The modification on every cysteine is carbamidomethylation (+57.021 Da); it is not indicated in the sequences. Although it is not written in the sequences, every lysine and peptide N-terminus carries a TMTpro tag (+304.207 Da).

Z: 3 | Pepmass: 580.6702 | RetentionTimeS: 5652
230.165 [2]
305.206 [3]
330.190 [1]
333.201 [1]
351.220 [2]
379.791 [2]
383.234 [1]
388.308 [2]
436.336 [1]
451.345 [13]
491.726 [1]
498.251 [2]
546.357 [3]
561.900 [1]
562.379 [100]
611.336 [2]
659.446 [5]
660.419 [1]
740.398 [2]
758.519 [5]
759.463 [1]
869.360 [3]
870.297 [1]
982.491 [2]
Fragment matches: y3 +HAR (383.234); y4 +D (498.251); y5 +L (611.336); y6 +E (740.398); y8 +LE (982.491); b3 +AAV (546.357); b4 +L (659.446); b5 +V (758.519)
Putative peptide: AAVLVLEELDHAR (probable)
Modified residues: only the fixed ones
Monoisotopic mass: 1738.9902 Da
Mass error: -0.8 ppm
Backbone bonds with an ion: 7 of 12
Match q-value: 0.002
Peptide ends: one end was not made by the enzyme
Order not shown by the fragments: A1-V3, L6-E7, H11-R13

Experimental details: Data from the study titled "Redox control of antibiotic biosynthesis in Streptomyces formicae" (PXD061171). Organism of origin: Streptomyces formicae. Experimental condition: material: whole-cell biomass; medium: SFM agar; time: 5 days growth. Enzyme used for proteolysis: trypsin. The measurements used Orbitrap Eclipse as the mass spectrometer and CID for fragmentation.